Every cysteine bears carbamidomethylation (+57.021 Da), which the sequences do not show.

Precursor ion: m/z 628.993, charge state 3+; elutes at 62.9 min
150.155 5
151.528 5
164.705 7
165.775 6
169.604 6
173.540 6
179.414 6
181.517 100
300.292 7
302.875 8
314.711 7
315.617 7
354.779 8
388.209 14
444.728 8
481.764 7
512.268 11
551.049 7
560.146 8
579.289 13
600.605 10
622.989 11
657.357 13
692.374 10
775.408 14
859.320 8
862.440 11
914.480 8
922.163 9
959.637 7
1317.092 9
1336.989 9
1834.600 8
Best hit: DNLHLVLAM(ox)SPVGEAFR
Confidence: 90%
Intensity explained: 22%; Protein: AAA+ ATPase domain-containing protein (CHLRE_14g627576v5, A0A2K3CYE9); Location: 2620-2636; Observed mass: 1883.957 Da; Order not fixed by the main ion series: D1-V6, L7-M9, P11-V12, G13-R17
Peak identities: 388.209 y7^2+, 512.268 b9^2+, 579.289 y5, 622.989 precursor-H2O^3+, 692.374 b6, 775.408 y7, 862.440 y8

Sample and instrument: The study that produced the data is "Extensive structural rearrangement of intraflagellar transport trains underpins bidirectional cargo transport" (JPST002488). The sample was obtained from Chlamydomonas reinhardtii. The sample: strain: CC-4422 (dhc1b-3, mt+); genotype: dhc1b-3 temperature-sensitive dynein-2 heavy chain mutant; material: cilia; treatment: 34 °C for 10 hours, in situ DSSO cross-linking; medium: Tris-acetate-phosphate (TAP); extract: DSSO cross-linked peptides, size exclusion chromatography fraction; fraction: SEC C4. The sample was digested using trypsin. Source instrument: Orbitrap Eclipse.